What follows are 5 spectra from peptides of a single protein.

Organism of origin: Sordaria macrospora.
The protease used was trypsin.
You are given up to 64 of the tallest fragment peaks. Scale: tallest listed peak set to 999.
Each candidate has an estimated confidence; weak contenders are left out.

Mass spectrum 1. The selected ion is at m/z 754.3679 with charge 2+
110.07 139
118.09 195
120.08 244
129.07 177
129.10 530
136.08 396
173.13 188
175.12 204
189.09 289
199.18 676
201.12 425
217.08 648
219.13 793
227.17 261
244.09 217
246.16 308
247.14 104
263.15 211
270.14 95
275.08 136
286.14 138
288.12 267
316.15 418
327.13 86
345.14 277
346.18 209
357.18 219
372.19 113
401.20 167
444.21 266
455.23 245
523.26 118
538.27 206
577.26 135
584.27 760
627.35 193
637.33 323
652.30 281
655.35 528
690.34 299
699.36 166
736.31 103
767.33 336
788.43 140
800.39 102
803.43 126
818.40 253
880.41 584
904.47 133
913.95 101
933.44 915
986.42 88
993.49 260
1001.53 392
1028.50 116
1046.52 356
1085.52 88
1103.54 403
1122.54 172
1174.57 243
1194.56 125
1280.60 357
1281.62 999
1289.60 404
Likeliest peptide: KYYTVYDLGADTV [confident, 99%]
Fragment matches: y1 = 118.09, imm(Y) = 136.08, y2-H2O = 201.12, y2 = 219.13, internal GAD = 244.09, internal DLG = 286.14, internal ADT = 288.12, y3-H2O = 316.15, internal GADT = 345.14, internal DLGA = 357.18, y5-H2O = 444.21, b3 = 455.23, b4-H2O = 538.27, a5 = 627.35, b5-H2O = 637.33, b5 = 655.35, y7 = 690.34, b6-H2O = 800.39, b6 = 818.40, b7 = 933.44, b8-H2O = 1028.50, b8 = 1046.52, b9-H2O = 1085.52, b9 = 1103.54, b10 = 1174.57, b11 = 1289.60

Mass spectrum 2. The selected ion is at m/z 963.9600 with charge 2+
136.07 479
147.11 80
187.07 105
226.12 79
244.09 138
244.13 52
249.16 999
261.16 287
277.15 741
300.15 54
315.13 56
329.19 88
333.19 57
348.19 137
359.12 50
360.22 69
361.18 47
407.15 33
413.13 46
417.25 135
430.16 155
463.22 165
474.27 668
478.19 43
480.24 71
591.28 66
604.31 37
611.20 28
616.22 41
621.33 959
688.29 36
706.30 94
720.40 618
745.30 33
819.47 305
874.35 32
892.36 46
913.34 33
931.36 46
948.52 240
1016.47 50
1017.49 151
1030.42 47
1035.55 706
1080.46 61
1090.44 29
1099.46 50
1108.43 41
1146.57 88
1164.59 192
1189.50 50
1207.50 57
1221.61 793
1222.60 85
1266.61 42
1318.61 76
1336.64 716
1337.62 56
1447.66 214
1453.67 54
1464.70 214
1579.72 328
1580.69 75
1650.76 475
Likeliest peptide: YLADQDGESEVVFGGVNK [confident, 99%]
Fragment matches: y1 = 147.11, internal AD = 187.07, internal DQ = 244.09, y2-NH3 = 244.13, a2 = 249.16, y2 = 261.16, b2 = 277.15, internal LAD = 300.15, internal ADQ = 315.13, b3 = 348.19, internal DQD = 359.12, y3 = 360.22, internal VFGG = 361.18, y4 = 417.25, internal ADQD = 430.16, b4 = 463.22, y5 = 474.27, b5 = 591.28, y6-NH3 = 604.31, y6 = 621.33, b6-H2O = 688.29, b6 = 706.30, y7 = 720.40, y8 = 819.47, b8-H2O = 874.35, b8 = 892.36, y9 = 948.52, y10 = 1035.55, b10-H2O = 1090.44, y11 = 1164.59, b11-H2O = 1189.50, y12 = 1221.61, y13 = 1336.64, y14-NH3 = 1447.66, y14 = 1464.70, y15 = 1579.72, y16 = 1650.76

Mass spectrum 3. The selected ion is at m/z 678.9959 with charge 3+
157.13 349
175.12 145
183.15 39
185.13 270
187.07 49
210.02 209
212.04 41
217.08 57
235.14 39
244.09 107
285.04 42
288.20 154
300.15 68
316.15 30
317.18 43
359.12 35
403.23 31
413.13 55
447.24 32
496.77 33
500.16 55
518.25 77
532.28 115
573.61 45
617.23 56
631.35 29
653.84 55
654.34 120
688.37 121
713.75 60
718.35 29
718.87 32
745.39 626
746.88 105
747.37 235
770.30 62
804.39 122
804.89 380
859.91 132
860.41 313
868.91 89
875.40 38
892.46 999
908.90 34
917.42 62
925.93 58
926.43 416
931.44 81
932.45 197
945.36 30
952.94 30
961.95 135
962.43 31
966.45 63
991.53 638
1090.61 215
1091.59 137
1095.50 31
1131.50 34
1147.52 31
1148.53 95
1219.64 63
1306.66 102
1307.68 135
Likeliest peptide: LADQDGESEVVFGGVNKDR [confident, 99%]
Fragment matches: a2 = 157.13, y1 = 175.12, b2 = 185.13, internal AD = 187.07, internal ES = 217.08, internal DQ = 244.09, b3 = 300.15, internal SEV = 316.15, internal DQD = 359.12, y4 = 532.28, y5 = 631.35, y12²⁺ = 653.84, y6 = 688.37, y13²⁺ = 718.35, y7 = 745.39, y14²⁺ = 746.88, y15²⁺ = 804.39, y16-NH3²⁺ = 859.91, y8 = 892.46, y17-NH3²⁺ = 917.42, y17²⁺ = 925.93, b9 = 945.36, y18-NH3²⁺ = 952.94, y9 = 991.53, y10 = 1090.61, y11 = 1219.64, y12 = 1306.66

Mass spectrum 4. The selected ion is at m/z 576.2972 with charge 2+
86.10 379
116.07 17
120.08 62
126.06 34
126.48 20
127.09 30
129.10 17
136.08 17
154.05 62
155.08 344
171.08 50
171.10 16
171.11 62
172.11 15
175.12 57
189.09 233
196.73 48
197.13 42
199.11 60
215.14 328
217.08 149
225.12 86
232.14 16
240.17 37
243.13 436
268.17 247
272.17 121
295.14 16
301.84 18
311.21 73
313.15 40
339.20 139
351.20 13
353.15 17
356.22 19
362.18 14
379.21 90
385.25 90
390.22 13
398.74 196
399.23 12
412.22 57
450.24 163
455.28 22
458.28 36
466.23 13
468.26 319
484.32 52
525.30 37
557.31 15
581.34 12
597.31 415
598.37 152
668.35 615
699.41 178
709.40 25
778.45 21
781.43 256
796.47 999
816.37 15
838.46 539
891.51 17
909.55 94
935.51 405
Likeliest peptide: SEPGLAFAFGR [confident, 99%]
Fragment matches: imm(L/I) = 86.10, imm(F) = 120.08, internal PG-CO = 127.09, internal PG = 155.08, internal GL = 171.11, y1 = 175.12, a2 = 189.09, b2 = 217.08, y2 = 232.14, internal PGL = 268.17, internal PGLA = 339.20, b4-H2O = 353.15, y3-NH3 = 362.18, y3 = 379.21, y4 = 450.24, b5-H2O = 466.23, y9²⁺ = 468.26, y5 = 597.31, y6 = 668.35, y7 = 781.43, y8 = 838.46, y9 = 935.51

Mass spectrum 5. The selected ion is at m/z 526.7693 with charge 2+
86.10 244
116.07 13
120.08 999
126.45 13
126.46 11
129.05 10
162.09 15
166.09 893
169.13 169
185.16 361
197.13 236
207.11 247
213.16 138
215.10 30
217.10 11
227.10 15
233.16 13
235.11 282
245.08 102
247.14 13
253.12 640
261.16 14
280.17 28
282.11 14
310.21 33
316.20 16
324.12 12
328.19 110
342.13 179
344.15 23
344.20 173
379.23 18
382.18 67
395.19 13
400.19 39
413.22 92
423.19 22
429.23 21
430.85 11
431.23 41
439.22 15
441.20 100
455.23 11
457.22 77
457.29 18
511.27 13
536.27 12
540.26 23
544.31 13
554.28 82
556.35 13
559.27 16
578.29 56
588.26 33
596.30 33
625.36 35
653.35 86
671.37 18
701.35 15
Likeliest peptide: LVDEPVFSF [confident, 99%]
Fragment matches: imm(L/I) = 86.10, imm(F) = 120.08, y1 = 166.09, internal PV-CO = 169.13, a2 = 185.16, internal PV = 197.13, b2 = 213.16, internal VD = 215.10, internal EP = 227.10, y2-H2O = 235.11, internal DE = 245.08, internal VF = 247.14, y2 = 253.12, internal DEP-H2O = 324.12, b3 = 328.19, internal DEP = 342.13, internal PVF = 344.20, y3-H2O = 382.18, y3 = 400.19, internal PVFS = 431.23, b4-H2O = 439.22, internal VDEP = 441.20, b5 = 554.28, y5 = 596.30, a6 = 625.36, b6 = 653.35

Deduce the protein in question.
Peptidase A1 domain-containing protein (SMACR_03712, A0A8S8ZYK3).

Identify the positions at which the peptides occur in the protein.
SEPGLAFAFGR (177-187), LVDEPVFSF (216-224), YLADQDGESEVVFGGVNK (225-242), LADQDGESEVVFGGVNKDR (226-244), KYYTVYDLGADTV (377-389).

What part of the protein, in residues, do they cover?
Sequence coverage: 53/396 residues, 13%.